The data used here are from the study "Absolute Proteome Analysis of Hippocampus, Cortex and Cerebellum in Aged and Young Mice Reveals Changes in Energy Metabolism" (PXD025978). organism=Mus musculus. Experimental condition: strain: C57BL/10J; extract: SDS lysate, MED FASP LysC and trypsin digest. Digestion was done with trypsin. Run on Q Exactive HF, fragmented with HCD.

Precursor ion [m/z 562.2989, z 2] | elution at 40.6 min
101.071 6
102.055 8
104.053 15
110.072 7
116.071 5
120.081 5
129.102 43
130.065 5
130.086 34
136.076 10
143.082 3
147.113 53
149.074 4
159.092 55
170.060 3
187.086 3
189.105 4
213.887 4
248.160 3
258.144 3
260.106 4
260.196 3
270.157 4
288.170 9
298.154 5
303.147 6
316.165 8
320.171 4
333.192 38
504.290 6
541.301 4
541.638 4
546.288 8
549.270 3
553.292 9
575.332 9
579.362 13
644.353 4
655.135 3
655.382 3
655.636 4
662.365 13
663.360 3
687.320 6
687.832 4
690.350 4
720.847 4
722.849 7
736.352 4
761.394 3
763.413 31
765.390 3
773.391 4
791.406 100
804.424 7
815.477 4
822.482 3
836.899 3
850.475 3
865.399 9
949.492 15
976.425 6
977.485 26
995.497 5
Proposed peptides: {"YRALASEWK": 0.99}
PTMs: none; Molecular formula: C52H78N14O14; Calculated monoisotopic mass: 1122.5822 Da; Mass error: +0.9 ppm; Cleavages seen: 6 of 8; Organism: Mus musculus; Precursor neutral mass: 1122.583 Da; Order not fixed by the main ion series: Y1-R2, A3-L4
Marked peaks:
- y1, 147.113
- y2, 333.192
- y4, 549.270
- y7, 804.424
- b2, 320.171
- b4, 504.290
- b5, 575.332
- b5^2, 288.170
- b6, 662.365
- b7, 791.406
- b8, 977.485
- y1-H2O, 129.102
- y1-NH3, 130.086
- y2-NH3, 316.165
- b2-NH3, 303.147
- b6-H2O, 644.353
- b7-H2O, 773.391
- a7, 763.413
- a8, 949.492
- precursor-H2O^2, 553.292
- imm(E), 102.055
- imm(Y), 136.076
- imm(W), 159.092